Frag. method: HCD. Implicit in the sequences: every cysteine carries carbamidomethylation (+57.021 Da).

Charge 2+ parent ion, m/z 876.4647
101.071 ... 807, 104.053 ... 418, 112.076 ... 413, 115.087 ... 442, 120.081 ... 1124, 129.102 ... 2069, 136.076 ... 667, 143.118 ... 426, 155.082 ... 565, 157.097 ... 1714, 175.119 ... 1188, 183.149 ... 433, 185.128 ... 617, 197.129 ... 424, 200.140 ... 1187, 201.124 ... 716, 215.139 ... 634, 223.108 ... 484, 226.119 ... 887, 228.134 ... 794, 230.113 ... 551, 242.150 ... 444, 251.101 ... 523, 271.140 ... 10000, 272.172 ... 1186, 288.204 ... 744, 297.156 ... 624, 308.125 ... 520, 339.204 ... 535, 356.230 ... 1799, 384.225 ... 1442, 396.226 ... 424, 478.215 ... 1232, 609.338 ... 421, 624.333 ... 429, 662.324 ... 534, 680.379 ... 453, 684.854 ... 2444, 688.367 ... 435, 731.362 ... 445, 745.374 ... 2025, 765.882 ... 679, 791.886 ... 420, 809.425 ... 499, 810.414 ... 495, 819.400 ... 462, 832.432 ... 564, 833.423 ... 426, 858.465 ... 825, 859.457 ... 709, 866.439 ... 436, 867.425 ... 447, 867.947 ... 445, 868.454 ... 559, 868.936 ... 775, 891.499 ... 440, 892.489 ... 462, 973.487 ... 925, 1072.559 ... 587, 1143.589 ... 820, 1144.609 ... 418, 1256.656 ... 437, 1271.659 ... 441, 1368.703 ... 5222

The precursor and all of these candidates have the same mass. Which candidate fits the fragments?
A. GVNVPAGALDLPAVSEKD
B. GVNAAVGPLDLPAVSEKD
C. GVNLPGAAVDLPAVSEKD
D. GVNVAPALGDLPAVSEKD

Option: C; peptide: GVNLPGAAVDLPAVSEKD. In terms of matched b and y ions, the counts are 6 for A, 6 for B, 14 for C and 8 for D.

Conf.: confident
Labelled peaks:
y4 478.22
y7 745.37
y8 858.47
y9 973.49
y10 1072.56
y11 1143.59
y13 1271.66
y14 1368.70
y14²⁺ 684.85
b2 157.10
b3 271.14
b4 384.23
b7 609.34
b8 680.38
a2 129.10
a4 356.23
parent-NH3²⁺ 867.95
internal PG 155.08
internal NL-CO 200.14
internal PGA 226.12
internal NL 228.13
internal AAV 242.15
internal PGAA 297.16
internal LPGA 339.20
internal PGAAV 396.23
parent-NH3²⁺ 13C 868.45